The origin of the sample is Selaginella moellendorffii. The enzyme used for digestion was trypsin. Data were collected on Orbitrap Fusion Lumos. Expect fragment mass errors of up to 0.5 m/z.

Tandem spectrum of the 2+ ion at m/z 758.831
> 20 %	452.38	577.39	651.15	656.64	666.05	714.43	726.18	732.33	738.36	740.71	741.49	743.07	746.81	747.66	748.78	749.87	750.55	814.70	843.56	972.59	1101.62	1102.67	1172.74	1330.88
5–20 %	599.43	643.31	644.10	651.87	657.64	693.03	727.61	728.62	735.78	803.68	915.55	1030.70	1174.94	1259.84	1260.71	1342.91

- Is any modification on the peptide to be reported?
  Modifications to report: none.

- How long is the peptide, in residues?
  The peptide is 13 residues long.

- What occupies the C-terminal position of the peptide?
  Arginine (R).

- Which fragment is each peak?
  452.38: y3 +NYR, 599.43: y4 +F, 714.43: y5 +D, 843.56: y6 +E, 972.59: y7 +E, 1101.62: y8 +E, 1172.74: y9 +A, 666.05: y11²⁺ +AS, 749.87: precursor-H2O²⁺, 1102.67: y8 13C

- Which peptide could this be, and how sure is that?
  SVASAEEEDFNYR (99%)

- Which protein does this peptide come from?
  Photosystem II stability/assembly factor (SELMODRAFT_228809, D8SFG9), residues 133 to 145; it is shared, with other genes numbering 1.

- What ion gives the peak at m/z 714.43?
  The peak at m/z 714.43 comes from y5, that is, the last 5 residues (DFNYR), charge 1+.

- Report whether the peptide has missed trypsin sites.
  Zero missed sites.

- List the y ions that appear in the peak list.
  y3, y4, y5, y6, y7, y8, y9 and y11.